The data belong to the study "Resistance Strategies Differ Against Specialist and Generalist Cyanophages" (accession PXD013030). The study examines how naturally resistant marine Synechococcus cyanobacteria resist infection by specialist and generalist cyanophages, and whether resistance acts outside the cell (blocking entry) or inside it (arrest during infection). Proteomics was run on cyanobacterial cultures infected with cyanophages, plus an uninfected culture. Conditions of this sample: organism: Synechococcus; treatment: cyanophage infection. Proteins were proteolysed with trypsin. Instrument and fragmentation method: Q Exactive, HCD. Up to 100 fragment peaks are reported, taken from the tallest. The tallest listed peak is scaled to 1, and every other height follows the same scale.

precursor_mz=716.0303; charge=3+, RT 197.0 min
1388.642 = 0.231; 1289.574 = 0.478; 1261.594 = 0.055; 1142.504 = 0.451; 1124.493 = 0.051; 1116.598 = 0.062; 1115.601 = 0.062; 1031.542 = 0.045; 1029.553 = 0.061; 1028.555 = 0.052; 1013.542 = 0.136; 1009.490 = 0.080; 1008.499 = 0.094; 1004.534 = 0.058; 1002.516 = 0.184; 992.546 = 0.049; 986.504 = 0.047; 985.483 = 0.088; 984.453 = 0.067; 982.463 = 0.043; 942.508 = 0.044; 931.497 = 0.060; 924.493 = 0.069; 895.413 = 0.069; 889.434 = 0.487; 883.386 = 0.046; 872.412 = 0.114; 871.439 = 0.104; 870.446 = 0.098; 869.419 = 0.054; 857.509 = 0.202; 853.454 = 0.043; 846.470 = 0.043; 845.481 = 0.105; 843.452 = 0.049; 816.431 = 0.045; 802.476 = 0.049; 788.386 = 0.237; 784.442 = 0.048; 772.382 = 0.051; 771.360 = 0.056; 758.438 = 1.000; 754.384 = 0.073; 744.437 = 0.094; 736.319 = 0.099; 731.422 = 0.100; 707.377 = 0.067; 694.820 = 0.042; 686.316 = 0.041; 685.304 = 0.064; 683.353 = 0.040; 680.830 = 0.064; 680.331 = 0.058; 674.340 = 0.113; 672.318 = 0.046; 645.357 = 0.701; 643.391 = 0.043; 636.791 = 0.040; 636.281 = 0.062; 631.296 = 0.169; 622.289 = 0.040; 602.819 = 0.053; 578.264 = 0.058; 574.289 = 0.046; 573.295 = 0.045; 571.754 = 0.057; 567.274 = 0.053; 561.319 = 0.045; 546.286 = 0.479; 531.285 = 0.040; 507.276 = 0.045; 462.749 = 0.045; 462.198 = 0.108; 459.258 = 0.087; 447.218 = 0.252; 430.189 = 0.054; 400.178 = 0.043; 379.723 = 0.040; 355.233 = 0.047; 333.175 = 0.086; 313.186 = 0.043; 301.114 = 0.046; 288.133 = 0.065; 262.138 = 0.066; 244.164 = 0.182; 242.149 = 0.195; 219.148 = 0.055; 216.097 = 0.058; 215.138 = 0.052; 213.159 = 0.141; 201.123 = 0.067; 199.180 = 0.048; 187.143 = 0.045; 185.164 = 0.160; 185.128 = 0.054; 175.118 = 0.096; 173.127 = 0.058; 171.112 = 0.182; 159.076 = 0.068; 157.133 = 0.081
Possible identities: {"ASFTPHLDTGDFVIVVNADK": "99%"}
Modifications: none
Calculated mass: 2145.0742 Da
Matched intensity: 46%
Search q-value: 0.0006
Neutral mass: 2145.069 Da
Order taken from the database: A1-S2, F3-T4, P5-L7, T9-D11, D19-K20
Peaks accounted for:
159.076	b2
185.164	int. VI-CO
213.159	int. VI
262.138	y2
288.133	b3-H2O
301.114	int. NAD
313.186	int. VVN
333.175	y3
379.723	y7++
400.178	int. VNAD
430.189	y4-NH3
447.218	y4
546.286	y5
571.754	b11++
636.281	b12-H2O++
645.357	y6
694.820	b13++
754.384	b7
758.438	y7
857.509	y8
869.419	b8
870.446	y16++
1124.493	b11-H2O
1142.504	b11
1289.574	b12
1388.642	b13